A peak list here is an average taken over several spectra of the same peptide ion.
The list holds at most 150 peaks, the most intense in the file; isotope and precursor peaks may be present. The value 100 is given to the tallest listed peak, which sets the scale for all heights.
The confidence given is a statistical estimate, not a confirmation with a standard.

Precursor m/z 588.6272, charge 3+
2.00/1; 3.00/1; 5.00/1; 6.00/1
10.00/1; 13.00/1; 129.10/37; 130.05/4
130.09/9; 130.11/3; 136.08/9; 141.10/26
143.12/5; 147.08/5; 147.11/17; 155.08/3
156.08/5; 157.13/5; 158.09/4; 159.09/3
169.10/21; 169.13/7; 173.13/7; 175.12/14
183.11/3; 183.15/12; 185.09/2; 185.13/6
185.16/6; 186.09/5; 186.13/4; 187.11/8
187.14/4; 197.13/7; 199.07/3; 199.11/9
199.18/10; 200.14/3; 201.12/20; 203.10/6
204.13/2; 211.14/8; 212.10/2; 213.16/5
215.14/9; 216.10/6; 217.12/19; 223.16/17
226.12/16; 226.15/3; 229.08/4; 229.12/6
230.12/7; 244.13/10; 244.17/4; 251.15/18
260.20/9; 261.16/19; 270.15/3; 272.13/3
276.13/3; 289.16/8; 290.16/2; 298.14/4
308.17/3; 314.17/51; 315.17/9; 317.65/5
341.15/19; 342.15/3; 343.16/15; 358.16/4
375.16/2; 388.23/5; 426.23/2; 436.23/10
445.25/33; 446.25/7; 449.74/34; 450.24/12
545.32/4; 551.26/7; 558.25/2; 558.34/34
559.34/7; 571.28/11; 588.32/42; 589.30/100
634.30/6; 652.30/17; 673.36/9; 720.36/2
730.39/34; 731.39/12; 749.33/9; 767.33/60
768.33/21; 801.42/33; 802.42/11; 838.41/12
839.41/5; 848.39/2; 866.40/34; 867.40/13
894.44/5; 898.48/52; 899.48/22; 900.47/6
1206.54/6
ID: H(cam)LGADTDVPAGDIGVGGR (70%) / HLGAD(cam)TDVPAGDIGVGGR (20%) / (cam)-HLGADTDVPAGDIGVGGR (5%)
The doubt is over which residue is modified.
From protein: NADP-specific glutamate dehydrogenase (gdhA, P00370); Organism: Escherichia coli
Fragment annotation under the best match:
141.10 internal PA-CO
158.09 y1-NH3
169.10 internal PA
169.13 internal VP-CO
175.12 y1
197.13 internal VP
201.12 internal DI-CO
226.12 internal PAG
229.12 internal DI
272.13 y3-NH3
276.13 b5++
289.16 y3
290.16 b2-H2O
308.17 b2
317.65 b6-H2O++
341.15 internal PAGD
342.15 internal PAGD M+1
343.16 internal GDIG
375.16 b7-H2O++
388.23 y4
436.23 b4
445.25 y5
446.25 y5 M+1
449.74 y10++
450.24 y10++ M+1
551.26 b5
558.34 y6
559.34 y6 M+1
634.30 b6-H2O
652.30 b6
673.36 y7
730.39 y8
731.39 y8 M+1
767.33 b7
768.33 b7 M+1
801.42 y9
802.42 y9 M+1
838.41 a8
839.41 a8 M+1
848.39 b8-H2O
866.40 b8
867.40 b8 M+1
898.48 y10
899.48 y10 M+1
900.47 y10 M+2
1206.54 b12

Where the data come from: The biological material was derived from Escherichia coli. Peptide fragmentation: HCD.